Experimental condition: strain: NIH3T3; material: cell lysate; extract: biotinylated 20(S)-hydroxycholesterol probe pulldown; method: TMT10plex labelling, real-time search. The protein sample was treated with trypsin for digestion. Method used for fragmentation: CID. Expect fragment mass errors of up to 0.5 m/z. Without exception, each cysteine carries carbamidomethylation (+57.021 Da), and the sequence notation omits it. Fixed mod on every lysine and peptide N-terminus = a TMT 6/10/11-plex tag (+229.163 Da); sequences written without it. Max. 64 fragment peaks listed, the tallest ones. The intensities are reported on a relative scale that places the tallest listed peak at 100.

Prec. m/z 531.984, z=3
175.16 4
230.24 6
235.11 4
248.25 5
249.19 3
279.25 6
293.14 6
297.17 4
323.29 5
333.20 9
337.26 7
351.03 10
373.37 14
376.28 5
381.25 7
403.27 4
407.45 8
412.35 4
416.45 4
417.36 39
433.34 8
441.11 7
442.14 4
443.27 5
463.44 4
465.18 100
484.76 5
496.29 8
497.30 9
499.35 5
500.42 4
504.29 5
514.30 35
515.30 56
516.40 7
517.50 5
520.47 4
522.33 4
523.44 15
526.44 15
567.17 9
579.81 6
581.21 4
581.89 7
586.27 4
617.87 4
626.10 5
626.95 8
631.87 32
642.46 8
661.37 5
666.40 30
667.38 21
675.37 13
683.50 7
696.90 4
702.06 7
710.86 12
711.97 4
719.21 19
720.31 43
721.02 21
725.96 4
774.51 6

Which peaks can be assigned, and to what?
465.18 (b4++) | 631.87 (b7++) | 666.40 (y6) | 675.37 (b8++) | 710.86 (b9++) | 351.03 (b2++) | 567.17 (b6++) | 333.20 (y3) | 407.45 (b3++) | 175.16 (y1)

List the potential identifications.
LKIDFGESAR 98%

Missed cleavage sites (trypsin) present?
missed=1; after K2.